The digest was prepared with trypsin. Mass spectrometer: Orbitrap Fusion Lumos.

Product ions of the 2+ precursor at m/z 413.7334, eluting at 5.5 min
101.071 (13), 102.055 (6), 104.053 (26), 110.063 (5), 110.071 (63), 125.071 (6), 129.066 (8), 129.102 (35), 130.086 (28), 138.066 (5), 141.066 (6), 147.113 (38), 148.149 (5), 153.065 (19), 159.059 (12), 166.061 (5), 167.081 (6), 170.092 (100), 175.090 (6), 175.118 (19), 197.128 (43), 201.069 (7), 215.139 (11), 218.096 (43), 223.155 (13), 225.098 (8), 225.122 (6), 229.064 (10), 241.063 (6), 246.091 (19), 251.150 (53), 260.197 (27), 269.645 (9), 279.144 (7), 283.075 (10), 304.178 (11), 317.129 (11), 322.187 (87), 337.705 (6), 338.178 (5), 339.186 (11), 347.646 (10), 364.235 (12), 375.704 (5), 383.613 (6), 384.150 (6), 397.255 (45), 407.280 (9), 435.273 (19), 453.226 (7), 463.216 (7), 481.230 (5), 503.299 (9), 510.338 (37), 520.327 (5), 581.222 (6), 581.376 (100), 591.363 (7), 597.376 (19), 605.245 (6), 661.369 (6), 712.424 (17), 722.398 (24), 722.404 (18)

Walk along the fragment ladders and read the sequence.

In neutral form, the 2+ precursor at m/z 413.7334 has a mass of 825.452 Da.

Series: y; read from: C-terminus; start: water plus a proton (19.018):
y1 147.113: +128.095 = K
y2 260.197: +113.084 = L/I
y3 397.255: +137.058 = H
y4 510.338: +113.083 = L/I
y5 581.376: +71.038 = A
y6 712.424: +131.048 = M
Spacing between the final y ion and MH+: 114.04 = N

For the b series, read from the N-terminus and start from a proton (1.007):
b2 246.091: +245.084 = a gap (could be M + N, in either order)
b3 317.129: +71.038 = A

Calculated mass 825.453 Da; matched peptide NMALHLK. Telling L from I takes more than these masses.

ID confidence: almost certain
Fragment matches: y5 (581.38), internal-ALH (322.19), H immonium (110.07), y3 (397.26), a2 (218.10), y1 (147.11), y4 (510.34), y1-H2O (129.10), y1-NH3 (130.09), y2 (260.20), M immonium (104.05), internal-ALHL (435.27), b2 (246.09), y6 (712.42), internal-LHL (364.24), b3 (317.13), b2-NH3 (229.06), internal-MALH (453.23)